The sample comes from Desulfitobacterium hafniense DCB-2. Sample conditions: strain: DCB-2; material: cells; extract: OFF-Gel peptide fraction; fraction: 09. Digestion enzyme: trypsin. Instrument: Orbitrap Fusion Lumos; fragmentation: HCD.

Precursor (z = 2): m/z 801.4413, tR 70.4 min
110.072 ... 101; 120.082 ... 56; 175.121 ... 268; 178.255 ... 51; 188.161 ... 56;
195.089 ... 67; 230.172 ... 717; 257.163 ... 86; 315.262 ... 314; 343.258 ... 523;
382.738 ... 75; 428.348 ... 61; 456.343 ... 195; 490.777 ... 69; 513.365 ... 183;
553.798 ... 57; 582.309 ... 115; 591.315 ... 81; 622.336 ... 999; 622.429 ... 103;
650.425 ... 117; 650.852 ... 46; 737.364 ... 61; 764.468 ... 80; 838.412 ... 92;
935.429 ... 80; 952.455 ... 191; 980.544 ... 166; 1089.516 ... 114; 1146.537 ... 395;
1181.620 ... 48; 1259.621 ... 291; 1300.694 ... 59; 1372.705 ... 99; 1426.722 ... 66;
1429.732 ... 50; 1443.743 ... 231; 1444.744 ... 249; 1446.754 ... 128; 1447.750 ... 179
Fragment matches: 110.072 -> immonium H, 120.082 -> immonium F, 175.121 -> y1, 195.089 -> int(GH), 230.172 -> cleaved tag, 257.163 -> y2-NH3, 315.262 -> a1, 343.258 -> b1, 428.348 -> a2, 456.343 -> b2, 490.777 -> b7^2+, 513.365 -> b3, 553.798 -> b9-H2O^2+, 582.309 -> b10-H2O^2+, 591.315 -> b10^2+, 622.336 -> y6, 622.429 -> a4, 650.425 -> b4, 737.364 -> y7, 764.468 -> b5, 838.412 -> y8, 935.429 -> y9-NH3, 952.455 -> y9, 980.544 -> b7, 1089.516 -> y10, 1146.537 -> y11, 1181.620 -> b10, 1259.621 -> y12
Best candidate: [+229.1629]-LIGHNTDGSGFVR [0.99]
Calculated monoisotopic mass: 1600.8524 Da
Bond coverage: 9 of 12
Protein: Shikimate dehydrogenase (NADP(+)) (aroE, Q24UV9)
Location: 96-108
Species: Desulfitobacterium hafniense
Observed mass: 1600.868 Da
Order taken from the database: G8-G10, F11-V12